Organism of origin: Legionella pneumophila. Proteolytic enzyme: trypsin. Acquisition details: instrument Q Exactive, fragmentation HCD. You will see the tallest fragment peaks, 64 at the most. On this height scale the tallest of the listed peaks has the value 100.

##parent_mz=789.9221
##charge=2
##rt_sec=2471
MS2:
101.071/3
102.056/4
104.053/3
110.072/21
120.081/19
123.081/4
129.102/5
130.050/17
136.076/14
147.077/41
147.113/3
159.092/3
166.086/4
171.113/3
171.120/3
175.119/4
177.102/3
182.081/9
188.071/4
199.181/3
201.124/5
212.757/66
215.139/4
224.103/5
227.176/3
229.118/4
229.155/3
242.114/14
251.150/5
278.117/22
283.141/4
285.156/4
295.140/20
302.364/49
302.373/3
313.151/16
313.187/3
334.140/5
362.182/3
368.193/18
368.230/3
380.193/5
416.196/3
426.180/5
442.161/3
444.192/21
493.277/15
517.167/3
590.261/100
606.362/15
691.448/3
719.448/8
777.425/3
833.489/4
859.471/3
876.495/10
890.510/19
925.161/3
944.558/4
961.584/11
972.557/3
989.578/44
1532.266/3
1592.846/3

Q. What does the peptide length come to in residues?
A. The peptide has 15 residues.

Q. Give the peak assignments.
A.
ion	m/z
y(1)	147.08
y(2)	278.12
y(6)	590.26
b(2)	251.15
b(3)	380.19
b(4)	493.28
b(5)	606.36
b(6)	719.45
b(7)	833.49
b(8)	890.51
b(9)	989.58
y(1)-NH3	130.05
b(3)-H2O	362.18
b(9)-NH3	972.56
a(6)	691.45
a(9)	961.58
int. LL-CO	199.18
int. PGS-H2O	224.10
int. LL	227.18
int. PGS	242.11
int. LNG	285.16
int. PGSA	313.15
int. NGVP	368.19
int. PGSAM	444.19
imm. Q	101.07
imm. E	102.06
imm. M	104.05
imm. H	110.07

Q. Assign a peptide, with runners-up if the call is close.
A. HIELLLNGVPGSAMQ
Probability: 99%

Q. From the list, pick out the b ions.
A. b2, b3, b4, b5, b6, b7, b8 and b9.

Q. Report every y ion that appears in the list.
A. y1, y2 and y6.

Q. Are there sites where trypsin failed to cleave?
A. The peptide contains none.